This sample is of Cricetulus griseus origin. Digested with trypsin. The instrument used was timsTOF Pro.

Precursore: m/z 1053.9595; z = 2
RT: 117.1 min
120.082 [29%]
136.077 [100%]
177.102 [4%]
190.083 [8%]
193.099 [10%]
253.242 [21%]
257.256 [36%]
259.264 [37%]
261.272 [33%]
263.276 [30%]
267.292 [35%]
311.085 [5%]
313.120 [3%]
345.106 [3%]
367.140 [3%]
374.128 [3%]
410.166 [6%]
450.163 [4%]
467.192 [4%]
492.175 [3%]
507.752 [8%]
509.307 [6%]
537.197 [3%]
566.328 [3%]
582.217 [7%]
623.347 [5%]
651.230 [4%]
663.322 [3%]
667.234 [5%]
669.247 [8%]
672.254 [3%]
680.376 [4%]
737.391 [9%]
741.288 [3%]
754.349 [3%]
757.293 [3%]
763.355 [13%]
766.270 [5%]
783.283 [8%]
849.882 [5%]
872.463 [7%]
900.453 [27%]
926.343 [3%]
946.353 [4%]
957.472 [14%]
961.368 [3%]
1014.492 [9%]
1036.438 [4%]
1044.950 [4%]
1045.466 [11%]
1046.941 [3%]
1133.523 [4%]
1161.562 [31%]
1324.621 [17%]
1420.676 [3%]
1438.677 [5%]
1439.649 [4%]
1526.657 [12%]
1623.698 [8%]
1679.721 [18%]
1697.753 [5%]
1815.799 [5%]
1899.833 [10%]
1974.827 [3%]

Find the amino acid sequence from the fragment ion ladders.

The 2+ precursor at m/z 1053.9595 corresponds to a neutral mass of 2105.904 Da.

y ladder, read from the C-terminal end, beginning with water plus a proton (19.018):
y2 190.083: +171.065 = a gap that may be G + N (this step gives no order)
y4 410.166: +220.083 = a gap that may be G + Y (this step gives no order)
y5 467.192: +57.026 = G
y6 582.217: +115.025 = D
y7 669.247: +87.030 = S
y8 783.283: +114.036 = N
y9 946.353: +163.070 = Y
Last y ion to whole peptide (MH+): 1160.56 = residues left unassigned

From the N-terminus, the b series, with one proton (1.007) as its origin:
b2 509.307: +508.300 = a gap that may be F + G, after taking off the terminal +304.21 (this step gives no order)
b3 566.328: +57.021 = G
b4 623.347: +57.019 = G
b5 680.376: +57.029 = G
b6 737.391: +57.015 = G
b7 900.453: +163.062 = Y
b8 957.472: +57.019 = G
b9 1014.492: +57.020 = G
b10 1161.562: +147.070 = F
b11 1324.621: +163.059 = Y
b12 1438.677: +114.056 = N
b 1697.753: +259.076 = residues left unassigned

The steps fix [508.300 Da]GGGGYGGFYNSDG[220.083 Da][171.065 Da], where a mass stands for residues that they leave open.

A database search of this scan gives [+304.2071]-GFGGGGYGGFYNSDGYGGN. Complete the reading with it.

[+304.2071]-GF weighs 508.297, for the gap of 508.300.
YG weighs 220.085, for the gap of 220.083.
GN weighs 171.064, for the gap of 171.065.
Total: 2105.904 Da calculated, 2105.904 Da from the precursor.

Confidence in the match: very high, 99%
Marked peaks:
- 120.08: Imm-F
- 136.08: Imm-Y
- 190.08: y2
- 374.13: int. NSDG
- 410.17: y4
- 450.16: y5-NH3
- 467.19: y5
- 509.31: b2
- 566.33: b3
- 582.22: y6
- 623.35: b4
- 651.23: y7-H2O
- 669.25: y7
- 680.38: b5
- 737.39: b6
- 766.27: y8-NH3
- 783.28: y8
- 872.46: a7
- 900.45: b7
- 946.35: y9
- 957.47: b8
- 1014.49: b9
- 1044.95: p-H2O²⁺
- 1045.47: p-NH3²⁺
- 1161.56: b10
- 1324.62: b11
- 1420.68: b12-H2O
- 1438.68: b12
- 1623.70: b14-NH3
- 1679.72: b15-H2O
- 1697.75: b15
- 1899.83: b17-H2O
- 1974.83: b18